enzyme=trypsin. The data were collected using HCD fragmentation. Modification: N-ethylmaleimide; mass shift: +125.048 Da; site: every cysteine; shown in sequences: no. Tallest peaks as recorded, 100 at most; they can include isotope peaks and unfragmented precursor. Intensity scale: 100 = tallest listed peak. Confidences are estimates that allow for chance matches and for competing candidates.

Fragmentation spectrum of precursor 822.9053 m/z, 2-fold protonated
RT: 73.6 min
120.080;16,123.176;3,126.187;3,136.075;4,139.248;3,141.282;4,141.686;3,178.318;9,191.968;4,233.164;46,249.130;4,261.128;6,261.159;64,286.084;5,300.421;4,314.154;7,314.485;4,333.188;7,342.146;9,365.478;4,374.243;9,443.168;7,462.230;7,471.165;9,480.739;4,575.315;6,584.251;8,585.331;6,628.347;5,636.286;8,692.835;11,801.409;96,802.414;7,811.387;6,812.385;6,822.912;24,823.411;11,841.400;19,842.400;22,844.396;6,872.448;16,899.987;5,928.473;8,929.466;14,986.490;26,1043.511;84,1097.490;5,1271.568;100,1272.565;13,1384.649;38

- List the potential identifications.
  FLICGGGAPEIEASR (0.99)

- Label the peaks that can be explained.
  imm F = 120.080; a2 = 233.164; b2 = 261.159; int. CG = 286.084; int. IC-CO = 314.154; y3 = 333.188; int. IC = 342.146; b3 = 374.243; y4 = 462.230; y5 = 575.315; y12++ = 636.286; y13++ = 692.835; y7 = 801.409; y7 iso1 = 802.414; b8 = 844.396; y8 = 872.448; y9 = 929.466; y10 = 986.490; y11 = 1043.511; y12 = 1271.568; y12 iso1 = 1272.565; y13 = 1384.649

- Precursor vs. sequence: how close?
  The theoretical m/z is 822.9061, which gives an error of -1.0 ppm.

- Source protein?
  T-complex protein 1 subunit delta (AAT19DRAFT_15258, A0A2T0A6P3, Rhodotorula toruloides), residues 420 to 434 (other genes whose proteins hold it: 3).